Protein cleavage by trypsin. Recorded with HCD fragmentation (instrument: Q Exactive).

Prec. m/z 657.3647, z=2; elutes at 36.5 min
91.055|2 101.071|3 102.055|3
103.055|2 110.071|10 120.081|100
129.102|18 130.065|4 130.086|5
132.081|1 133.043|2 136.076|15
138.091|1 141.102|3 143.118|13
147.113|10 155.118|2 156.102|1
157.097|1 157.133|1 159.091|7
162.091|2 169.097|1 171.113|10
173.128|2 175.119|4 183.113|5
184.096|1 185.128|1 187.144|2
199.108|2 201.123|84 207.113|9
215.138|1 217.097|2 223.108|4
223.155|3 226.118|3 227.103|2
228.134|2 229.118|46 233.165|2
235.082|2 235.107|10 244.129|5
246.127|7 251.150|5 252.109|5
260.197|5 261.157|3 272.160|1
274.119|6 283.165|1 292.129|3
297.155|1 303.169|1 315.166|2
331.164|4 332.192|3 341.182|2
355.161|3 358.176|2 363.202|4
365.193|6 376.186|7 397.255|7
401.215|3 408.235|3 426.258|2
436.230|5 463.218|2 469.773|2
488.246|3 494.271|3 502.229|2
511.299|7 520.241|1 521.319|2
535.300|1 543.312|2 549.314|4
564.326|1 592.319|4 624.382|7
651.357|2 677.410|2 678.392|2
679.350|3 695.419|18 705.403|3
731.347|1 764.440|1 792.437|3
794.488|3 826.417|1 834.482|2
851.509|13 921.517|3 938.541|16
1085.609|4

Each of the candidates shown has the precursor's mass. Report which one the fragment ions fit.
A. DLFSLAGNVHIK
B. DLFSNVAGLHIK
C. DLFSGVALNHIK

Candidate C. Series b and y, matched ions: 12 for A, 12 for B and 17 for C.

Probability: 0.99
Peaks accounted for: 110.071 (imm H), 120.081 (imm F), 129.102 (y1-H2O), 130.086 (y1-NH3), 143.118 (VA-CO internal), 147.113 (y1), 157.097 (GV internal), 157.133 (AL-CO internal), 171.113 (VA internal), 185.128 (AL internal), 201.123 (a2), 207.113 (FS-CO internal), 217.097 (FS-H2O internal), 223.155 (HI-CO internal), 226.118 (SGV-H2O internal), 228.134 (LN internal), 229.118 (b2), 235.107 (FS internal), 244.129 (SGV internal), 251.150 (HI internal), 252.109 (NH internal), 260.197 (y2), 274.119 (FSG-H2O internal), 292.129 (FSG internal), 315.166 (SGVA internal), 358.176 (b3-H2O), 365.193 (LNH internal), 376.186 (b3), 397.255 (y3), 426.258 (y8 2+), 436.230 (ALNH internal), 463.218 (b4), 469.773 (y9 2+), 494.271 (y4-NH3), 502.229 (b5-H2O), 511.299 (y4), 520.241 (b5), 543.312 (y10 2+), 624.382 (y5), 678.392 (y6-NH3), 695.419 (y6), 794.488 (y7), 834.482 (y8-NH3), 851.509 (y8), 921.517 (y9-NH3), 938.541 (y9), 1085.609 (y10)